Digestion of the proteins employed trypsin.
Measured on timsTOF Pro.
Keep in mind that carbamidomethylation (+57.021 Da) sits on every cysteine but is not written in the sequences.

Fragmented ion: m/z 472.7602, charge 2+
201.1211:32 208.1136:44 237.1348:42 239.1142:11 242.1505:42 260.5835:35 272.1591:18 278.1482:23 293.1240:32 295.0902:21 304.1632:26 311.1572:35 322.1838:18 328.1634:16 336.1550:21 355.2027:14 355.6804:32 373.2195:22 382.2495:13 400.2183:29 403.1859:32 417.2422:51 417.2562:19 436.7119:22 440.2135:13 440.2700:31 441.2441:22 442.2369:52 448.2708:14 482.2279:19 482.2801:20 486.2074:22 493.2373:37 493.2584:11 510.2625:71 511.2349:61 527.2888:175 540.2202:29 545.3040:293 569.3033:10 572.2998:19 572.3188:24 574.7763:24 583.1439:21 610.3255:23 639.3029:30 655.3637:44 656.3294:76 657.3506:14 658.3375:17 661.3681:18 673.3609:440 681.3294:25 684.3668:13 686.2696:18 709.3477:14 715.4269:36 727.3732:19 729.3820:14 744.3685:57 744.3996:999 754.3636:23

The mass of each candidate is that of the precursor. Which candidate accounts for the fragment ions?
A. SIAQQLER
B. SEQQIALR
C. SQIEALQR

Select A (SIAQQLER). Counting the matched b and y ions gives 8 for A, 0 for B and 0 for C.

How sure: confident, 99%
Identified fragments:
m/z 304.1632: y2
m/z 417.2422: y3
m/z 545.3040: y4
m/z 673.3609: y5
m/z 744.3996: y6
m/z 201.1211: b2
m/z 272.1591: b3
m/z 400.2183: b4
m/z 527.2888: y4-H2O
m/z 656.3294: y5-NH3
m/z 727.3732: y6-NH3
m/z 510.2625: b5-H2O
m/z 242.1505: internal QL
m/z 328.1634: internal AQQ
m/z 441.2441: internal IAQQ